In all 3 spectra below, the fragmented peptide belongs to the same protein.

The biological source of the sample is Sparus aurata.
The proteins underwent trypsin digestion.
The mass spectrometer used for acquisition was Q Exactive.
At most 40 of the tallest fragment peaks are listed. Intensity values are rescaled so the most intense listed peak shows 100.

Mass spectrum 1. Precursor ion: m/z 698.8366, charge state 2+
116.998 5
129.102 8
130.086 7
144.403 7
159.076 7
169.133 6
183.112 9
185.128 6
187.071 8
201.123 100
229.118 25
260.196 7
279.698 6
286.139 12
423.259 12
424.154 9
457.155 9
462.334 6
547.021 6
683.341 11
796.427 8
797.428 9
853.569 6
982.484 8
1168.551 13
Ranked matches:
1. DLGEDALMEYLK - 99%
Peaks accounted for:
260.196 y2
423.259 y3
683.341 y5
796.427 y6
982.484 y8
1168.551 y10
229.118 b2
286.139 b3
129.102 y1-H2O
130.086 y1-NH3
201.123 a2
159.076 internal GE-CO
185.128 internal AL
187.071 internal GE
424.154 internal MEY

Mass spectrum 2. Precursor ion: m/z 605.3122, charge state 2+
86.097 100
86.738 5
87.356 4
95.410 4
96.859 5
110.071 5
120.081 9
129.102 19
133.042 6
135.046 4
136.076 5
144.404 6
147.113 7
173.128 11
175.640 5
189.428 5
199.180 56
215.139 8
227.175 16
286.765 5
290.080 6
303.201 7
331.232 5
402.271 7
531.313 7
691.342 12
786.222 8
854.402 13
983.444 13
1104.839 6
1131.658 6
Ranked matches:
1. LLEYC[+57.0215]EVGVK - 99%
Peaks accounted for:
147.113 y1
303.201 y3
402.271 y4
531.313 y5
691.342 y6
854.402 y7
983.444 y8
227.175 b2
129.102 y1-H2O
199.180 a2
290.080 internal C[+57.0215]E
86.097 immonium L/I
133.042 immonium C(cam)
136.076 immonium Y

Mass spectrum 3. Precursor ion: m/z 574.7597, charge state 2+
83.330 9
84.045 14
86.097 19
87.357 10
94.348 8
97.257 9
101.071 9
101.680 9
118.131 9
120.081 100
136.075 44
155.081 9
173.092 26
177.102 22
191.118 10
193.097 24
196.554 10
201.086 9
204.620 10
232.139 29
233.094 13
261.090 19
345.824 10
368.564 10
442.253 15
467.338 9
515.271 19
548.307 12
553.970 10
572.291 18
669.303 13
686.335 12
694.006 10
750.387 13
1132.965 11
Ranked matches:
1. EAFDNGPWGR - 99%
Peaks accounted for:
232.139 y2
515.271 y4
572.291 y5
686.335 y6
201.086 b2
669.303 y6-NH3
173.092 a2
84.045 immonium E-H2O
120.081 immonium F

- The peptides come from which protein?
  10-formyltetrahydrofolate dehydrogenase (ALDH1L2, A0A671WGF7).

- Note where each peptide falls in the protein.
  EAFDNGPWGR (491-500), LLEYCEVGVK (779-788), DLGEDALMEYLK (904-915).

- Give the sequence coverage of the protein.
  The sequence coverage is 32 of 923 residues, equal to 3%.